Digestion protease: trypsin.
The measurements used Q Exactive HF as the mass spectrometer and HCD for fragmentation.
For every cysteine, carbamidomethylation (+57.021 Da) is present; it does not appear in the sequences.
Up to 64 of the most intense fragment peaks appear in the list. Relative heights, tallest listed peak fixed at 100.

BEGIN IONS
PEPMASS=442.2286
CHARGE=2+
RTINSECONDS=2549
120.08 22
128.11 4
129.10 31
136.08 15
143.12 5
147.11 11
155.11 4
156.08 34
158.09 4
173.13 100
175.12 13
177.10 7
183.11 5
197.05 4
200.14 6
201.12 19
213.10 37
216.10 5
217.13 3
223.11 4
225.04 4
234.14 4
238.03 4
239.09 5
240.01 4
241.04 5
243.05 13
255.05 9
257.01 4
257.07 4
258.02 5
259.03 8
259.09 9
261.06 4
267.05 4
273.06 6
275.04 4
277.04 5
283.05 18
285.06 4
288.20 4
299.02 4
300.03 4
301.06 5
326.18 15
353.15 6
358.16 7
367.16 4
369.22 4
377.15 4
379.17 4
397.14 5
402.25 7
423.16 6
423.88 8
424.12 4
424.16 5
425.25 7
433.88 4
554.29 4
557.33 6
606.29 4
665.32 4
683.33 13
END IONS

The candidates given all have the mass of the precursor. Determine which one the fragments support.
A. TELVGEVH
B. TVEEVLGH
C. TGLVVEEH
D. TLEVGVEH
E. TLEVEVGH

It is B, TVEEVLGH. Matching b and y ions: 1 for A, 7 for B, 1 for C, 1 for D and 2 for E.

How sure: 0.99
Peak assignments: 156.08 [y1], 173.13 [a2], 183.11 [b2-H2O], 201.12 [b2], 213.10 [y2], 259.09 [int(EE)], 326.18 [y3], 358.16 [int(VEE)], 425.25 [y4], 554.29 [y5], 665.32 [y6-H2O], 683.33 [y6]